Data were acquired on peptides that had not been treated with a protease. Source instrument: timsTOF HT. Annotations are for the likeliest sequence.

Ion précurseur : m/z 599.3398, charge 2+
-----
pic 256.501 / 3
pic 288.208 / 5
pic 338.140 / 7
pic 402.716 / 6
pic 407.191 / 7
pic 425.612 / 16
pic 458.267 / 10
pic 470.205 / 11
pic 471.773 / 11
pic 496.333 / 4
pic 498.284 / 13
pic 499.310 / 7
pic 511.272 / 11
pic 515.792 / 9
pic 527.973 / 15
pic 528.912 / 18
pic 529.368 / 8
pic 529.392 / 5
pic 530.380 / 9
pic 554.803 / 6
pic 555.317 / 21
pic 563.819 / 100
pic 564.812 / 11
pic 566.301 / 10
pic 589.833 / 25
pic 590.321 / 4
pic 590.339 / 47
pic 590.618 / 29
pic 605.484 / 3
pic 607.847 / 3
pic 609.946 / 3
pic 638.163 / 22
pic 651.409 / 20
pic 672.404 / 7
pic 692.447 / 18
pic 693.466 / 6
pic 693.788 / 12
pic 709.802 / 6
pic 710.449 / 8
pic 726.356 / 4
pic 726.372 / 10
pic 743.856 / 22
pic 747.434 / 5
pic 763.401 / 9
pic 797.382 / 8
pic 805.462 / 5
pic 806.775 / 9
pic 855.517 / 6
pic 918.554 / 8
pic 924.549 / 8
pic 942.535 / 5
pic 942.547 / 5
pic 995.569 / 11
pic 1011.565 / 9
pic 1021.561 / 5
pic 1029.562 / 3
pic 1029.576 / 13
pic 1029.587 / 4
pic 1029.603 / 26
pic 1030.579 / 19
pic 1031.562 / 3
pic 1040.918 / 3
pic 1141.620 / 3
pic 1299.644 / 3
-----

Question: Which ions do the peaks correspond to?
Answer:
y2+ 288.208
y7++ 471.773
y4+ 529.392
y9-H2O++ 554.803
y9++ 563.819
parent-H2O++ 590.321
y5+ 692.447
b7+ 797.382
y6+ 855.517
y7+ 942.535
y8-H2O+ 1011.565
y8+ 1029.576

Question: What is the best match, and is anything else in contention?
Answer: APSSYYKLLR
Match confidence: 99%
Other contenders: -

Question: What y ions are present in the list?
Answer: y2, y4, y5, y6, y7, y8 and y9.

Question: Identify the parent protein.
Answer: 4-hydroxyphenylpyruvate dioxygenase (Hpd, P49429), residues 291 to 300.

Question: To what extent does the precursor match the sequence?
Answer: That is an error of +8.1 ppm, since the calculated m/z is 599.3350.

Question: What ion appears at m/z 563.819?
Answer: The ion y9++ gives the peak at m/z 563.819; it corresponds to the last 9 residues (PSSYYKLLR), charge 2+.